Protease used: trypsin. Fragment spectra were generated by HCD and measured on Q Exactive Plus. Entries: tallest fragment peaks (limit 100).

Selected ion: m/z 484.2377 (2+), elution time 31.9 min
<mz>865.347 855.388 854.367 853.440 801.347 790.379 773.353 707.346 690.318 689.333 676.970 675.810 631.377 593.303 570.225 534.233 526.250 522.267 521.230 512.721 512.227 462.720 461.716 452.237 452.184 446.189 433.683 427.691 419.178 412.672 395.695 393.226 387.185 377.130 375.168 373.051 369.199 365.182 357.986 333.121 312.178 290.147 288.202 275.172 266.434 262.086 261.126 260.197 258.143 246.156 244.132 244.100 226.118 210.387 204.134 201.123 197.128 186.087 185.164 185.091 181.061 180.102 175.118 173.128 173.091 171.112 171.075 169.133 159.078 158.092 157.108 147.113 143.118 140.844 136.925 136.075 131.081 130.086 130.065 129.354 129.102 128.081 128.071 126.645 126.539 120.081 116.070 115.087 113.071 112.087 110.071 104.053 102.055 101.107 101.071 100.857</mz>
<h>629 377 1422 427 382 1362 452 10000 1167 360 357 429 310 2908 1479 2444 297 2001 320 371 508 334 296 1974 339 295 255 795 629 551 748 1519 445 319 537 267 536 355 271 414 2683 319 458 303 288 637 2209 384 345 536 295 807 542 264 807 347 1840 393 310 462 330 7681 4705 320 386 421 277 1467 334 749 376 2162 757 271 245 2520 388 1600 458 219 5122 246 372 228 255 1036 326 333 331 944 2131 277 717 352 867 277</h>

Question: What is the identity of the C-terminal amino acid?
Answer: R (arginine).

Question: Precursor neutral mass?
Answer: In daltons, 966.461, from (m/z − 1.00728) × 2.

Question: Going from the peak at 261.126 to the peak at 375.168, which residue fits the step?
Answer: The gap equals 114.042 and corresponds to asparagine (N), which has a residue mass of 114.043.

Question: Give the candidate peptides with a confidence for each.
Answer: LM(+15.99)NAEFAR
Match confidence: 0.99
Competing matches: n/a

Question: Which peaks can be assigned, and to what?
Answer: 707.346: y6; 175.118: y1; 593.303: y5; 261.126: b2; 522.267: y4; 452.237: precursor-CH4SO++; 197.128: b2-CH4SO; 393.226: y3; 790.379: y7-CH4SO; 690.318: y6-NH3; 120.081: F immonium; 112.087: R-NH3 immonium; 427.691: y7++; 158.092: y1-NH3; 395.695: y7-CH4SO++; 102.055: E immonium; 419.178: y7-NH3++; 375.168: b3; 246.156: y2; 333.121: internal-M(+15.99)NA; 157.108: y1-H2O; 689.333: y6-H2O; 104.053: M immonium

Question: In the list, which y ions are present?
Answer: y1, y2, y3, y4, y5, y6 and y7.

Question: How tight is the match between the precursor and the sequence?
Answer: Calculated m/z 484.2369 implies an error of +1.6 ppm.